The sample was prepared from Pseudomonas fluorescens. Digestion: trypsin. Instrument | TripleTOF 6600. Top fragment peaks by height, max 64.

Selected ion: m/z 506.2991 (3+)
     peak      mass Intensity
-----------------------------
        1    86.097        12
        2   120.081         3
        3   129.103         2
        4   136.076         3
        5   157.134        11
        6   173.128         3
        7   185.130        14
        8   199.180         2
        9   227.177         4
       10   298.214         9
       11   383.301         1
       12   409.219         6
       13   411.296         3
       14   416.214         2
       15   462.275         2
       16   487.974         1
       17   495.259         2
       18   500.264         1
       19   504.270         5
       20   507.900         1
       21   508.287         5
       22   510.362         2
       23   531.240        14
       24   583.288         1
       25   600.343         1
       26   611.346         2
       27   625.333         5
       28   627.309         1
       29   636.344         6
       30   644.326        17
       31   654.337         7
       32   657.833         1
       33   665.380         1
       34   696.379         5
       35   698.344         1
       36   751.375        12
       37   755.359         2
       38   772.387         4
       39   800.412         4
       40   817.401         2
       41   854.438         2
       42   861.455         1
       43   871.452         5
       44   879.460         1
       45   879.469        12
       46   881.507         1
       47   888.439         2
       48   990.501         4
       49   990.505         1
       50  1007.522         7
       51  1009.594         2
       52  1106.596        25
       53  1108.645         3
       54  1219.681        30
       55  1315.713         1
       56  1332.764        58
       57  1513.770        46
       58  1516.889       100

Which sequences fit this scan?
ALLLVQKDQVFSR (very high, 99%)

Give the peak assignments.
y3 409.22
y4 508.29
y5 636.34
y6 751.38
y7 879.47
y8 1007.52
y8^2+ 504.27
y9 1106.60
y10 1219.68
y11 1332.76
b2 185.13
b3 298.21
b4 411.30
b5 510.36
b9 1009.59
y7-18 861.46
y8-17 990.50
y8-18^2+ 495.26
a2 157.13
a4 383.30
precursor 1516.89
int LL-28 199.18
int LL 227.18
imm L/I 86.10
imm F 120.08

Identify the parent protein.
Outer membrane protein assembly factor BamA (bamA_1, A0A5E6UB00), residues 285 to 297 (shared; other genes: 1).

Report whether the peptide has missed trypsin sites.
1 in total, after K7.